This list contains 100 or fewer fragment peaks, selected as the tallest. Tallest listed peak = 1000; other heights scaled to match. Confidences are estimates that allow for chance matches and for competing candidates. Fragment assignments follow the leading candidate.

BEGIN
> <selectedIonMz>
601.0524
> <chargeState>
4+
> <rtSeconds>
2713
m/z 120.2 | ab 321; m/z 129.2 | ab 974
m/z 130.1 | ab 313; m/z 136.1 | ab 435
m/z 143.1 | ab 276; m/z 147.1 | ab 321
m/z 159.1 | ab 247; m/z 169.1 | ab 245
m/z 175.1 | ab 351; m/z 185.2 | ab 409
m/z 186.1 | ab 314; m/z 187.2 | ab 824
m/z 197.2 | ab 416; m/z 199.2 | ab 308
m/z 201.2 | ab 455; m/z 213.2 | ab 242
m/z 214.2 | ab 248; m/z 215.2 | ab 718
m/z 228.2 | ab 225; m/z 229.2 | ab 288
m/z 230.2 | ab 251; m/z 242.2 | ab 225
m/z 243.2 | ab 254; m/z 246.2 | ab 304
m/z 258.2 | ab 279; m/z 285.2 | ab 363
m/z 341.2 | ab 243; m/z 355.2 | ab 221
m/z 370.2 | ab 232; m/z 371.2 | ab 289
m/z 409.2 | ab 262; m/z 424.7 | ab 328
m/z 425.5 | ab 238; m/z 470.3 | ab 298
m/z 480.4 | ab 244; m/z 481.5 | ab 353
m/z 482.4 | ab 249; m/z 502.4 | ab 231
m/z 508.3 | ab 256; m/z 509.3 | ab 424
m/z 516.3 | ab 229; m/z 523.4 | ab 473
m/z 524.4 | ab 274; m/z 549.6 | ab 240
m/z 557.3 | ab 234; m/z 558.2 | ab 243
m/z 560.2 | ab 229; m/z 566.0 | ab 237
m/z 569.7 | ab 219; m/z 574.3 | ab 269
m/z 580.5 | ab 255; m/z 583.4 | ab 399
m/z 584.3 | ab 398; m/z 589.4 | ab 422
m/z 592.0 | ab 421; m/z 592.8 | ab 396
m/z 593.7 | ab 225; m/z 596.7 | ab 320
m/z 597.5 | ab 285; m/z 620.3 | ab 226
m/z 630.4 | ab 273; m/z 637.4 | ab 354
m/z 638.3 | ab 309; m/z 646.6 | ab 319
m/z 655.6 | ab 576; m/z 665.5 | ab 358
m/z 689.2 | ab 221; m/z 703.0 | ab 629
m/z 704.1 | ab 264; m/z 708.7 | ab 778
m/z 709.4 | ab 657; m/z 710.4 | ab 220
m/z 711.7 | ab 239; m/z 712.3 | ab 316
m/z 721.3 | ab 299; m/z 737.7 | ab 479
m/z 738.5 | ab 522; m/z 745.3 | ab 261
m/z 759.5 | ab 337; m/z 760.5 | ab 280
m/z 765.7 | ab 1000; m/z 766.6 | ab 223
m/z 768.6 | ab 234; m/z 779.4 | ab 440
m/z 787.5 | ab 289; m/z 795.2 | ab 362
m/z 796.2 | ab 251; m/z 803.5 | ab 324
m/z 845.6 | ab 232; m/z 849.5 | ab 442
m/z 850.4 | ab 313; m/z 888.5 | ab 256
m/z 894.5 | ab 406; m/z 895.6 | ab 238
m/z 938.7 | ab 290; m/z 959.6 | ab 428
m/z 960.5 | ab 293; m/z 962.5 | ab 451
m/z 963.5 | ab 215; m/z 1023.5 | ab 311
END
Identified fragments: 120.2 imm. F | 136.1 imm. Y | 175.1 y1 | 214.2 a2 | 228.2 y2-H2O | 229.2 y2-NH3 | 242.2 b2 | 246.2 y2 | 409.2 y3 | 508.3 b4-H2O | 523.4 y4 | 620.3 y5-NH3 or y17-H2O+++ | 637.4 y5 | 655.6 y12++ | 712.3 y13++ | 738.5 b6 | 768.6 y14++ | 779.4 y7 | 894.5 y8 | 895.6 y8 iso1 | 938.7 y17++ | 1023.5 y9
Candidate: QLFHPDQLITGKEDAANNYAR
Estimated confidence: 50%
Other contenders: QLFHPDQLLTGKEDAANNYAR (50%)
Measured neutral mass: 2400.180 Da

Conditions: The biological material was derived from Exaiptasia diaphana. Conditions of this sample: material: host tissue fraction (symbionts removed). Protein cleavage by trypsin. Spectra were recorded on Orbitrap Fusion Lumos using HCD fragmentation. Fragment tolerance: 0.5 m/z.